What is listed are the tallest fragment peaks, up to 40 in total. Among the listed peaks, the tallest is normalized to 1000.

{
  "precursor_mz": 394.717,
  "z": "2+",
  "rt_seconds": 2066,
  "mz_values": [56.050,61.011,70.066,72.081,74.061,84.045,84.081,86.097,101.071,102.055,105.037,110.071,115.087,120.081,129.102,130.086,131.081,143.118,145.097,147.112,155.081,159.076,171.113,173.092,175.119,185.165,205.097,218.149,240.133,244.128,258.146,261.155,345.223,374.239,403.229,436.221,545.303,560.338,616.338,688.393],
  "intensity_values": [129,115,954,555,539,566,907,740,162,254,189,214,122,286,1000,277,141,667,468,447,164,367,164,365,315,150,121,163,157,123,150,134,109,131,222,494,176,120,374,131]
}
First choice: TAAAELGR - medium / TANVAANK - very low
Another sequence also explains some of the peaks.
Measured neutral mass: 787.419 Da
Ions assigned, assuming the first: Imm-L/I at 86.097 | Imm-E-H2O at 84.045 | a1+ at 74.061 | a2+ at 145.097 | y6+ at 616.338 | b2+ at 173.092 | y1+ at 175.119 | Imm-E at 102.055 | y5+ at 545.303 | b2-H2O+ at 155.081 | b3+ at 244.128 | y3+ at 345.223

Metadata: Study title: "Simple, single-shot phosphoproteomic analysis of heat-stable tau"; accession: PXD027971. The study covers Macaca mulatta and Rattus norvegicus. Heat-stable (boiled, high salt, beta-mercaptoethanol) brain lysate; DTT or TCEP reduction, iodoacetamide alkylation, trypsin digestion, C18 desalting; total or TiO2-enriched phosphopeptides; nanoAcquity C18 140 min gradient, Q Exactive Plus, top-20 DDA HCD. Sample conditions: material: dorsolateral prefrontal cortex; time: 19.5 years of age; age group: aged, low tau phosphorylation; extract: heat-stable fraction, total lysate (unenriched). The proteins had been digested by trypsin.